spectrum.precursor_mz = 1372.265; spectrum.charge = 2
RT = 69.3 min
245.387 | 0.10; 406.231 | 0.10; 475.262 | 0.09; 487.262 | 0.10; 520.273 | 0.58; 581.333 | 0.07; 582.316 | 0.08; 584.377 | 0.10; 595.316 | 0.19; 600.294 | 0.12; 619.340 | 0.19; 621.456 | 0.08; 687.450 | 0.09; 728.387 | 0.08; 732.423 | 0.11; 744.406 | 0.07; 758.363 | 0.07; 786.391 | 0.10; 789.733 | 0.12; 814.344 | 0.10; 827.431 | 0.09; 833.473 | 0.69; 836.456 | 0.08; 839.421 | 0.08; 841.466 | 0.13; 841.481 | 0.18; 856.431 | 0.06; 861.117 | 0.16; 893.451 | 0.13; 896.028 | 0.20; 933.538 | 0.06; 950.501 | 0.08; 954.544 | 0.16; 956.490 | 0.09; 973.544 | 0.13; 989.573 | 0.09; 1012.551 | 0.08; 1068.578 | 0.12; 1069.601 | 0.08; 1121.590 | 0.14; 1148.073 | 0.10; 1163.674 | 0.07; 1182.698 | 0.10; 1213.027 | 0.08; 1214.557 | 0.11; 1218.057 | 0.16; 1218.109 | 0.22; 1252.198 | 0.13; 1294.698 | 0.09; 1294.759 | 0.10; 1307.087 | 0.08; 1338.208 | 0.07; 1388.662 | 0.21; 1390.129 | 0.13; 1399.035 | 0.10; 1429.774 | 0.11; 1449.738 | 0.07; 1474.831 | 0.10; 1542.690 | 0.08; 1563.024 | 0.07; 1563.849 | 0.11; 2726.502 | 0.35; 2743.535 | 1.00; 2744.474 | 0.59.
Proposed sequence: IGDVLITEINILSEIMGVTLVNASTK
Reliability: strong, 90%
PTMs: none | Elemental formula: C121H211N29O40S | Calculated mass: 2742.5089 Da | Explained intensity: 25% | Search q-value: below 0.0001 | Observed mass: 2742.515 Da
Interpreted peaks: y4 at 406.231 | y5 at 520.273 | y6 at 619.340 | y7 at 732.423 | y8 at 833.473 | b8 at 841.466 | b9 at 954.544 | y10 at 989.573 | b10 at 1068.578 | b11-H2O at 1163.674 | b12 at 1294.759 | y14 at 1449.738

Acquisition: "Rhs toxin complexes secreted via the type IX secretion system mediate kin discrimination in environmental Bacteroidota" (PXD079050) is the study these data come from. Taxon: Chryseobacterium nematophagum. The sample: material: culture supernatant (secreted proteins); time: overnight culture; extract: TCA precipitation. The protein sample was treated with trypsin for digestion. The instrument was timsTOF HT.